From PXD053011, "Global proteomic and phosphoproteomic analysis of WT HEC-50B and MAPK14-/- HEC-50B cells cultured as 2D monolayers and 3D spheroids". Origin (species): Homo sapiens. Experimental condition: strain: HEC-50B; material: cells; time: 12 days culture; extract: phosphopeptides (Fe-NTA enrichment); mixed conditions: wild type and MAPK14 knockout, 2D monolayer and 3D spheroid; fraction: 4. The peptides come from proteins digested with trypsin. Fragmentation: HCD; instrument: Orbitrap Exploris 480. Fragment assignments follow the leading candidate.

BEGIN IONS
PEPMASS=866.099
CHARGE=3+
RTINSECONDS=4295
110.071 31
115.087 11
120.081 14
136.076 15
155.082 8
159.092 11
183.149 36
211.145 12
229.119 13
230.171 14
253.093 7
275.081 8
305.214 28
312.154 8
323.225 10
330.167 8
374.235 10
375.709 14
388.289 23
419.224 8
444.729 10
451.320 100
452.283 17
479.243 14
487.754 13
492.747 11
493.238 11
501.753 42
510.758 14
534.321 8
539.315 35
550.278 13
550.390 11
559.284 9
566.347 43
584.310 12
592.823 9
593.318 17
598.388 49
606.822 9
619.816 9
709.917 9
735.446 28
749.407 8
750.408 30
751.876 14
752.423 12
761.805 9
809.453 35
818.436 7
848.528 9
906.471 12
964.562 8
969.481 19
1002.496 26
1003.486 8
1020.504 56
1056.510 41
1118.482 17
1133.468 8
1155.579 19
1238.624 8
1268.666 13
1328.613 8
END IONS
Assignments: 120.081 immonium F | 159.092 immonium W | 183.149 int PI-CO | 211.145 int PI | 305.214 whole tag | 451.320 y1 | 452.283 b1 | 539.315 b2 | 566.347 y2 | 750.408 b4 | 752.423 y3 | 809.453 y4 | 906.471 b6-H3PO4 | 969.481 y5 | 1020.504 b7-H3PO4 | 1056.510 y6 | 1118.482 b7 | 1155.579 y7 | 1268.666 y8 | 1328.613 b9
Peptide: (tmtpro)-FSPNSS(ph)NPIIVSC(cam)GWDK(tmtpro)
Probability: 80%
Not ruled out: (tmtpro)-FSPNS(ph)SNPIIVSC(cam)GWDK(tmtpro) - 15%
Protein match: Small ribosomal subunit protein RACK1 (RACK1, P63244)
Protein positions: 156-172
Precursor neutral mass: 2595.275 Da